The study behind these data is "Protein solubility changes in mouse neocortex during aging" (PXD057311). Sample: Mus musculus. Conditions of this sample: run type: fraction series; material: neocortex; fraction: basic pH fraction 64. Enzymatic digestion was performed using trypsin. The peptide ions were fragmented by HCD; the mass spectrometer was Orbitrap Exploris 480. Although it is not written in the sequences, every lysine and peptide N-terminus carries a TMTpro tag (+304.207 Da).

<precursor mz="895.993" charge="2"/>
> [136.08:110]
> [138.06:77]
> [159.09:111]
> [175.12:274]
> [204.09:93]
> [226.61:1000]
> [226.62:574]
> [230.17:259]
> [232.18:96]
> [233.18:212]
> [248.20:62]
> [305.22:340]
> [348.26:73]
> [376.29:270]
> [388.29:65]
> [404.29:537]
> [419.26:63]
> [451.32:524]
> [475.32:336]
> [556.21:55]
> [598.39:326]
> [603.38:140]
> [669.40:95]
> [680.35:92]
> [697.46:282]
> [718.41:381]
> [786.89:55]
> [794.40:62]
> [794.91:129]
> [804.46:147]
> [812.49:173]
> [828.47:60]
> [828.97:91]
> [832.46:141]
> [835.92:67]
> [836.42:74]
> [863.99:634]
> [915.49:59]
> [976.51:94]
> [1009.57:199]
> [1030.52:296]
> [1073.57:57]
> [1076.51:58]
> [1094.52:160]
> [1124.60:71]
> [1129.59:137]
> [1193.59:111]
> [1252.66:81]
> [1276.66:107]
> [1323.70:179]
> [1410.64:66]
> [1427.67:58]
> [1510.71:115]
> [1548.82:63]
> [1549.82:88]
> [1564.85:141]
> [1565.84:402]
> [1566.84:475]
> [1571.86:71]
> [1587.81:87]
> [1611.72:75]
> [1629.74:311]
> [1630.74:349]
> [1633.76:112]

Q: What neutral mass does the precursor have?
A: 1789.971 Da, the result of (m/z minus 1.00728) times 2.

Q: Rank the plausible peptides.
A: {"VAQDNM[+15.9949]DVFK": 0.99}

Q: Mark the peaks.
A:
| m/z | ion |
|---|---|
| 451.32 | y1 |
| 598.39 | y2 |
| 697.46 | y3 |
| 812.49 | y4 |
| 1073.57 | y6 |
| 404.29 | b1 |
| 475.32 | b2 |
| 603.38 | b3 |
| 718.41 | b4 |
| 832.46 | b5 |
| 1094.52 | b7 |
| 1193.59 | b8 |
| 1009.57 | y6-CH4SO |
| 1124.60 | y7-CH4SO |
| 1252.66 | y8-CH4SO |
| 1323.70 | y9-CH4SO |
| 915.49 | b6-CH4SO |
| 1030.52 | b7-CH4SO |
| 1076.51 | b7-H2O |
| 1129.59 | b8-CH4SO |
| 1276.66 | b9-CH4SO |
| 376.29 | a1 |
| 804.46 | a5 |
| 863.99 | p-CH4SO 2+ |
| 305.22 | whole tag |

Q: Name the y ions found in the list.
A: y1, y2, y3, y4 and y6.

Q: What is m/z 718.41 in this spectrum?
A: m/z 718.41 is labelled b4, which refers to the first 4 residues (VAQD), charge 1+.